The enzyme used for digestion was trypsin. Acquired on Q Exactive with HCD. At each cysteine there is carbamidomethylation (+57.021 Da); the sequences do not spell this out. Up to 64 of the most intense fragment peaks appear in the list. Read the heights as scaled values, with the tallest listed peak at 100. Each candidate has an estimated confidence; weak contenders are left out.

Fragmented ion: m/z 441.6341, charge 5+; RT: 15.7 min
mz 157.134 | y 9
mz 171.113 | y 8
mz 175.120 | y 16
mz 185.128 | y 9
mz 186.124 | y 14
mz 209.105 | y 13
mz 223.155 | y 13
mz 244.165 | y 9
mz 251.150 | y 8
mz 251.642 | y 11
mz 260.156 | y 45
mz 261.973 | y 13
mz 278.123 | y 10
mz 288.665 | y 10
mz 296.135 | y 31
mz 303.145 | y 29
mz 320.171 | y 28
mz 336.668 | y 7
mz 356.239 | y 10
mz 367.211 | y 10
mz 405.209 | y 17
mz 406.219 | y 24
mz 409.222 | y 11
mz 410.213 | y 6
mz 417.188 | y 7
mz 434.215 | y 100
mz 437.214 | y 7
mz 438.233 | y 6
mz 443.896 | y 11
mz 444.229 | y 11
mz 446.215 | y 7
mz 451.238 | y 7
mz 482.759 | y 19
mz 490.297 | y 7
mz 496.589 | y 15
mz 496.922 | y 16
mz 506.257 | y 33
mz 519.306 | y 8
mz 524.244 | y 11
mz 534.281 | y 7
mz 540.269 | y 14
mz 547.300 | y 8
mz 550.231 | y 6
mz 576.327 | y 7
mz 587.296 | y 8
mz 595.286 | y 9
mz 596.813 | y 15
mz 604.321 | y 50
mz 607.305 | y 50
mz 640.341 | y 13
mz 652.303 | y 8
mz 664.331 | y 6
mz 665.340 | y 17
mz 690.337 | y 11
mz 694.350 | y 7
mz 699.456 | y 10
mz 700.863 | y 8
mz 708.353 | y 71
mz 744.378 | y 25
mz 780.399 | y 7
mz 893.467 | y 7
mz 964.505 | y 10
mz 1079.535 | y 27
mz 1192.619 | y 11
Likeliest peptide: YRNIGISAHIDAGKTTTTER
ID confidence: 99%
Modified residues: none; Theoretical neutral mass: 2203.1345 Da; Precursor error: -0.2 ppm; Share of listed intensity explained: 77%; Cleavages seen: 16 of 19; Order not shown by the fragments: Y1-R2, G13-K14, T18-E19
Peak annotations:
* 171.113 = internal IG
* 175.120 = y1
* 186.124 = internal GK
* 209.105 = internal AH
* 223.155 = internal HI-CO
* 251.150 = internal HI
* 278.123 = internal SAH-H2O
* 296.135 = internal SAH
* 303.145 = b2-NH3
* 320.171 = b2
* 405.209 = y3
* 406.219 = a3
* 409.222 = internal ISAH
* 410.213 = y7-NH3²⁺
* 417.188 = b3-NH3
* 434.215 = b3
* 437.214 = internal AHID
* 443.896 = y12³⁺
* 444.229 = y12³⁺ M+1
* 482.759 = y9²⁺
* 496.589 = y14³⁺
* 496.922 = y14³⁺ M+1
* 506.257 = y4
* 519.306 = a4
* 534.281 = y15³⁺
* 540.269 = y10²⁺
* 547.300 = b4
* 576.327 = a5
* 587.296 = b5-NH3
* 596.813 = y11²⁺
* 604.321 = b5
* 607.305 = y5
* 665.340 = y12²⁺
* 690.337 = y6-H2O
* 700.863 = y13²⁺
* 708.353 = y6
* 744.378 = y14²⁺
* 893.467 = y8
* 964.505 = y9
* 1079.535 = y10
* 1192.619 = y11